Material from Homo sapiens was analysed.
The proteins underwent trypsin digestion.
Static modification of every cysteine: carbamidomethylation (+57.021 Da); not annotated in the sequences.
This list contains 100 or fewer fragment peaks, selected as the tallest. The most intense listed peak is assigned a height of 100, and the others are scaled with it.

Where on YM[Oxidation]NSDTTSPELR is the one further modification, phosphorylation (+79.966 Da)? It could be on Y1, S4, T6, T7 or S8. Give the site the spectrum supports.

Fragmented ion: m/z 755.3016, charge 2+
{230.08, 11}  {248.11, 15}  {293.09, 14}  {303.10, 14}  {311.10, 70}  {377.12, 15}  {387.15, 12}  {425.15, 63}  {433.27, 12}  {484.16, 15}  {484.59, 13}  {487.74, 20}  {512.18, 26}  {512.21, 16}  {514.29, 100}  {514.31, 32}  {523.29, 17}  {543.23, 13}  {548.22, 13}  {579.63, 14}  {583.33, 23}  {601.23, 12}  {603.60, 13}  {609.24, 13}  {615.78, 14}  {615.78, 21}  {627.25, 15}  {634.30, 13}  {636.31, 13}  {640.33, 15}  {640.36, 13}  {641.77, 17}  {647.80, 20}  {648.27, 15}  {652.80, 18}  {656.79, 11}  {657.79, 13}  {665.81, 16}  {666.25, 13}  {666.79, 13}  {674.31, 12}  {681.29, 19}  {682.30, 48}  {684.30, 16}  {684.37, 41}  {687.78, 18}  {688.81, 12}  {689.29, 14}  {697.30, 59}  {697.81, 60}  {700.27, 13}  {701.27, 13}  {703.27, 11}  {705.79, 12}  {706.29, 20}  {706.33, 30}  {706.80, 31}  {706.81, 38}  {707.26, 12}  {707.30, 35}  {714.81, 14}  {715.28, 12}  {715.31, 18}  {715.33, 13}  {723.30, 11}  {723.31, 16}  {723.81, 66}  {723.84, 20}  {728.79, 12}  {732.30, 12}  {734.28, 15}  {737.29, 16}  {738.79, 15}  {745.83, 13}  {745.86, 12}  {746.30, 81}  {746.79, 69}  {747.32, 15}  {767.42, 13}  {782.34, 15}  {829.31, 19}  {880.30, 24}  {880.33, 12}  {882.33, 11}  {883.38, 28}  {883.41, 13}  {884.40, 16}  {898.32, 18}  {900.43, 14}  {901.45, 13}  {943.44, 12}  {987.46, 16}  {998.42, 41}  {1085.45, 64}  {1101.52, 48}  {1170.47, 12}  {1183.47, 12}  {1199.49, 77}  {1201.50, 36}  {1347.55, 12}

The modification is on S8: YM[Oxidation]NSDTTS[Phospho]PELR. Ion evidence (y5 at 681.29 and b7 at 829.31) fits S8, not T7. The signal assigned to y5 at 681.29, y6 at 782.34 and b7 at 829.31 is compatible with S8 and not with T6. Supporting ion data: b4 at 512.18, y7 at 883.38 and y8 at 998.42. Fit: S8, not S4.

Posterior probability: 0.99
Peak annotations: b2-H2O 293.09, b2 311.10, b3 425.15, b4 512.18, y4 514.29, y9(2+) 543.23, y5-H3PO4 583.33, y5 681.29, y6-H3PO4 684.37, p-CH4SO(2+) 723.30, p-H2O(2+) 746.30, p-NH3(2+) 746.79, y6 782.34, b7 829.31, y7 883.38, b8-H3PO4 898.32, y8-H3PO4 900.43, y9-H3PO4 987.46, y8 998.42, y9 1085.45, y10-H3PO4 1101.52, y10 1199.49